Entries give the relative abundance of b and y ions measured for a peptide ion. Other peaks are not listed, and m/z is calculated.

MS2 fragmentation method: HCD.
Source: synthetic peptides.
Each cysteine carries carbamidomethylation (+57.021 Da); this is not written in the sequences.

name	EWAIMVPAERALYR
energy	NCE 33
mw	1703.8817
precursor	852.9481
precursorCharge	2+
"Product m/z","rel_int %","ion"
"788.4269","100","y(13)++"
"387.1663","94","b(3)"
"175.1190","79","y(1)"
"975.5370","76","y(8)"
"316.1292","41","b(2)"
"500.2504","34","b(4)"
"695.3872","33","y(12)++"
"1205.6460","29","y(10)"
"1530.7773","26","b(13)"
"488.2722","25","y(8)++"
"659.8687","22","y(11)++"
"631.2908","22","b(5)"
"603.3266","21","y(10)++"
"1074.6055","18","y(9)"
"522.3035","15","y(4)"
"678.4045","15","y(5)"
"1318.7300","14","y(11)"
"730.3593","13","b(6)"
"1389.7671","11","y(12)"
"537.8063","7","y(9)++"
"338.1823","6","y(2)"
"1367.7140","6","b(12)"

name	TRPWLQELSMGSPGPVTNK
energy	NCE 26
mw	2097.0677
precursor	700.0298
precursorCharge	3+
"Product m/z","rel_int %","ion"
"712.3988","100","y(7)"
"856.4523","64","y(9)"
"556.2984","41","b(9)++"
"911.4734","37","b(7)"
"356.7030","36","y(7)++"
"1074.5248","31","y(11)"
"456.2403","23","b(7)++"
"1111.5895","22","b(9)"
"799.4308","21","y(8)"
"693.8453","20","b(12)++"
"512.7823","20","b(8)++"
"615.3461","18","y(6)"
"1024.5575","18","b(8)"
"541.2881","17","b(4)"
"782.4308","16","b(6)"
"258.1561","14","b(2)"
"261.1557","14","y(2)"
"147.1128","13","y(1)"
"391.7190","8","b(6)++"
"362.2034","8","y(3)"
"650.3293","7","b(11)++"
"1386.6835","7","b(12)"
"400.2191","7","y(8)++"
"1299.6514","7","b(11)"

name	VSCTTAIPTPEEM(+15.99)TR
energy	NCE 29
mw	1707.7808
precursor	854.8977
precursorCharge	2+
"Product m/z","rel_int %","ion"
"976.4404","100","y(8)"
"1089.5245","13","y(9)"
"620.2708","8","b(6)"
"1160.5616","7","y(10)"
"778.3400","6","y(6)"
"1261.6093","4","y(11)"
"733.3549","4","b(7)"
"1362.6570","3","y(12)"
"552.2446","2","y(4)"
"187.1077","2","b(2)"
"879.3876","1","y(7)"
"423.2020","1","y(3)"
"931.4553","1","b(9)"
"545.2659","1","y(9)++"
"448.1860","1","b(4)"
"347.1384","1","b(3)"
"175.1190","1","y(1)"
"549.2337","1","b(5)"

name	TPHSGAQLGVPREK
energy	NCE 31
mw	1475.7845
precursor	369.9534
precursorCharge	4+
"Product m/z","rel_int %","ion"
"529.3093","100","y(4)"
"685.3992","29","y(6)"
"265.1583","23","y(4)++"
"401.2194","15","b(12)+++"
"551.2573","7","b(6)"
"343.2032","7","y(6)++"
"399.7452","7","y(7)++"
"679.3158","6","b(7)"
"628.3777","5","y(5)"
"798.4832","4","y(7)"
"480.2201","4","b(5)"
"336.1666","3","b(3)"
"314.6925","3","y(5)++"
"432.2565","2","y(3)"
"340.1616","2","b(7)++"
"147.1128","2","y(1)"
"240.6137","2","b(5)++"
"276.1323","2","b(6)++"
"571.3198","1","y(11)++"
"199.1077","1","b(2)"
"423.1987","1","b(4)"
"381.2156","1","y(11)+++"
"639.8493","1","y(12)++"
"426.9019","1","y(12)+++"
"459.2529","1","y(13)+++"
"212.1030","1","b(4)++"

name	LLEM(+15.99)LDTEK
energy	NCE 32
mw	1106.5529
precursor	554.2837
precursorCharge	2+
"Product m/z","rel_int %","ion"
"881.3921","100","y(7)"
"227.1754","41","b(2)"
"752.3495","31","y(6)"
"994.4761","30","y(8)"
"605.3141","26","y(5)"
"492.2300","21","y(4)"
"377.2031","17","y(3)"
"497.7417","16","y(8)++"
"147.1128","15","y(1)"
"441.1997","8","y(7)++"
"356.2180","6","b(3)"
"276.1554","5","y(2)"
"503.2534","3","b(4)"
"731.3644","3","b(6)"
"376.6784","2","y(6)++"
"616.3375","1","b(5)"

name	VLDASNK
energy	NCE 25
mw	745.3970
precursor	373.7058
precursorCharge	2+
"Product m/z","rel_int %","ion"
"534.2518","100","y(5)"
"147.1128","61","y(1)"
"647.3359","41","y(6)"
"213.1598","17","b(2)"
"419.2249","15","y(4)"
"348.1878","7","y(3)"
"261.1557","6","y(2)"
"486.2558","4","b(5)"
"324.1716","3","y(6)++"
"328.1867","1","b(3)"

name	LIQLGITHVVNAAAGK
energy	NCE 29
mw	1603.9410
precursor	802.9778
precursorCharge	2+
"Product m/z","rel_int %","ion"
"355.2340","100","b(3)"
"1137.6375","88","y(12)"
"967.5320","71","y(10)"
"689.8937","57","y(14)++"
"204.1343","40","y(2)"
"630.3569","39","y(7)"
"1250.7216","39","y(13)"
"275.1714","39","y(3)"
"866.4843","38","y(9)"
"227.1754","32","b(2)"
"625.8644","23","y(13)++"
"525.3395","23","b(5)"
"531.2885","23","y(6)"
"729.4254","22","y(8)"
"569.3224","20","y(12)++"
"147.1128","18","y(1)"
"746.4357","17","y(15)++"
"346.2085","16","y(4)"
"417.2456","16","y(5)"
"1080.6160","16","y(11)"
"975.5986","15","b(9)"
"1330.7842","15","b(13)"
"1259.7471","14","b(12)"
"1401.8213","13","b(14)"
"1378.7802","13","y(14)"
"468.3181","12","b(4)"
"876.5302","10","b(8)"
"638.4236","9","b(6)"
"484.2696","7","y(10)++"
"739.4713","7","b(7)"
"594.8586","6","b(11)++"
"1188.7100","6","b(11)"
"1458.8428","5","b(15)"
"433.7458","4","y(9)++"
"540.8116","2","y(11)++"

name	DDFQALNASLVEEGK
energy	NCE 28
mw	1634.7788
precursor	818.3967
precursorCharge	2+
"Product m/z","rel_int %","ion"
"946.4840","100","y(9)"
"577.2253","83","b(5)"
"1130.6052","80","y(11)"
"1059.5681","77","y(10)"
"462.2195","68","y(4)"
"761.4039","49","y(7)"
"378.1296","48","b(3)"
"832.4411","47","y(8)"
"506.1881","39","b(4)"
"561.2878","38","y(5)"
"204.1343","34","y(2)"
"333.1768","29","y(3)"
"231.0612","27","b(2)"
"674.3719","19","y(6)"
"690.3093","17","b(6)"
"1258.6637","14","y(12)"
"875.3893","14","b(8)"
"629.8355","5","y(12)++"
"147.1128","4","y(1)"
"703.3698","3","y(13)++"
"804.3522","3","b(7)"
"962.4214","2","b(9)"
"1174.5739","2","b(11)"
"530.2877","1","y(10)++"
"1405.7322","1","y(13)"
"1075.5055","1","b(10)"
"1303.6165","1","b(12)"

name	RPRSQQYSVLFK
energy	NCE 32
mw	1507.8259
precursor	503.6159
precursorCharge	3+
"Product m/z","rel_int %","ion"
"608.3333","100","b(10)++"
"551.7913","85","b(9)++"
"502.2570","31","b(8)++"
"147.1128","28","y(1)"
"681.8675","26","b(11)++"
"294.1812","22","y(2)"
"458.7410","4","b(7)++"
"407.2653","3","y(3)"
"676.8697","3","y(11)++"
"377.2094","2","b(6)++"
"593.3657","2","y(5)"
"1102.5752","2","b(9)"
"756.4291","2","y(6)"
"1215.6593","1","b(10)"
"497.2943","1","b(4)"
"249.1508","1","b(4)++"
"506.3337","1","y(4)"
"313.1801","1","b(5)++"
"254.1611","1","b(2)"
"205.6348","1","b(3)++"
"884.4876","1","y(7)"
"1003.5068","1","b(8)"
"628.3433","1","y(10)++"

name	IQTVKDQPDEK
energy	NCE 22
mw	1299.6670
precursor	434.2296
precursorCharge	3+
"Product m/z","rel_int %","ion"
"530.2695","100","y(9)++"
"594.2988","33","y(10)++"
"242.1499","19","b(2)"
"276.1554","7","y(2)"
"430.2114","7","y(7)++"
"488.2351","6","y(4)"
"479.7456","6","y(8)++"
"859.4156","4","y(7)"
"513.2667","3","b(9)++"
"731.3206","3","y(6)"
"147.1128","2","y(1)"
"343.1976","2","b(3)"
"616.2937","2","y(5)"
"577.7880","2","b(10)++"
"244.6212","1","y(4)++"
"407.2269","1","b(7)++"
"813.4465","1","b(7)"
"442.2660","1","b(4)"
"958.4840","1","y(8)"